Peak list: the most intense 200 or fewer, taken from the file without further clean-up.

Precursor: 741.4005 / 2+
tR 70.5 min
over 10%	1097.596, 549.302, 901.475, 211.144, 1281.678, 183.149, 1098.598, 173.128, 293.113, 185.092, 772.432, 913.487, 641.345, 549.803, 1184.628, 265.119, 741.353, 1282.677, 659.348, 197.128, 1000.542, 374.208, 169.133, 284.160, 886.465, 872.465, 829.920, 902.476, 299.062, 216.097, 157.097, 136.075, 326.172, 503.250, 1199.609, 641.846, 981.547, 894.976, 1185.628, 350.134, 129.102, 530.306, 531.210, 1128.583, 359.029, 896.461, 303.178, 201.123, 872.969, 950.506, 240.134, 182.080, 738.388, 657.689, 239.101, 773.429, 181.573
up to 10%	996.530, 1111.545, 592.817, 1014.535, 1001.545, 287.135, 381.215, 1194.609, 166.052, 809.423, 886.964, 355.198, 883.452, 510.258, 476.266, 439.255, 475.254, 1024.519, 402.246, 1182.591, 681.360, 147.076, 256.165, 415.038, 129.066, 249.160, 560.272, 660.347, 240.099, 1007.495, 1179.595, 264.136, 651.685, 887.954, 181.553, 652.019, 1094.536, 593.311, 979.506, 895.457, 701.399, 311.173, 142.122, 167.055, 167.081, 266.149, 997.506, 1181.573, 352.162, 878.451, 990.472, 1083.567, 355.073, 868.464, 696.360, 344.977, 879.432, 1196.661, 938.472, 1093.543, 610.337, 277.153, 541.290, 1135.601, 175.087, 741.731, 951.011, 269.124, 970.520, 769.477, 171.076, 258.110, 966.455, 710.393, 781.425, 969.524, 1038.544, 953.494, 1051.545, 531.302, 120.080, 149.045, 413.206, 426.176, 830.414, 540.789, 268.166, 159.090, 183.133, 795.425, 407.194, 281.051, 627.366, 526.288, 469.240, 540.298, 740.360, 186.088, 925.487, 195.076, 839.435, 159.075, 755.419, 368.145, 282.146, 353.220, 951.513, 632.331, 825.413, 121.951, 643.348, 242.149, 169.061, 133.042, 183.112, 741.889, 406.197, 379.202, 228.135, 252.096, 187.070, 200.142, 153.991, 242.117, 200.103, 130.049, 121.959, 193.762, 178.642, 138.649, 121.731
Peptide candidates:
1) SLPSPVELEQVRQ [0.99]
PTMs: none; Molecular formula: C64H108N18O22; Calculated mass: 1480.7886 Da; Precursor mass error: -1.4 ppm; Matched intensity: 41%; Cleavages seen: 11 of 12; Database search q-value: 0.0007; Source protein: Ras and Rab interactor 1 (RIN1, Q13671)
Peak assignments: 147.076 y1 +Q, 303.178 y2 +R, 402.246 y3 +V, 530.306 y4 +Q, 659.348 y5 +E, 772.432 y6 +L, 901.475 y7 +E, 1000.542 y8 +V, 1097.596 y9 +P, 549.302 y9 2+, 1184.628 y10 +S, 592.817 y10 2+, 1281.678 y11 +P, 641.345 y11 2+, 201.123 b2 +SL, 129.066 y1-H2O, 130.049 y1-NH3, 540.298 y9-H2O 2+, 540.789 y9-NH3 2+, 183.112 b2-H2O, 173.128 a2, 264.136 internal-PSP-H2O, 266.149 internal-SPV-H2O, 282.146 internal-PSP, 284.160 internal-SPV, 326.172 internal-PVE, 381.215 internal-PSPV, 413.206 internal-SPVE, 439.255 internal-PVEL, 510.258 internal-PSPVE, 696.360 internal-PVELEQ, 541.290 y9-NH3 2+ iso1, 549.803 y9 2+ iso1, 641.846 y11 2+ iso1, 660.347 y5 iso1, 773.429 y6 iso1, 902.476 y7 iso1, 1001.545 y8 iso1, 1098.598 y9 iso1, 1185.628 y10 iso1, 1282.677 y11 iso1

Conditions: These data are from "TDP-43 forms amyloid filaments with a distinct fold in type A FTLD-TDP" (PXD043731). Taxonomy: Homo sapiens. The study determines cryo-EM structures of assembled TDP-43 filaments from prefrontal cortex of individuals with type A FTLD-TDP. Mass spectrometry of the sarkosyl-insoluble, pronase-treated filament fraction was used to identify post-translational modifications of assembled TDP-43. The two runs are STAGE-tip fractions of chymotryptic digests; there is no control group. Proteins were subjected to digestion with chymotrypsin. Instrument: Orbitrap Eclipse, HCD.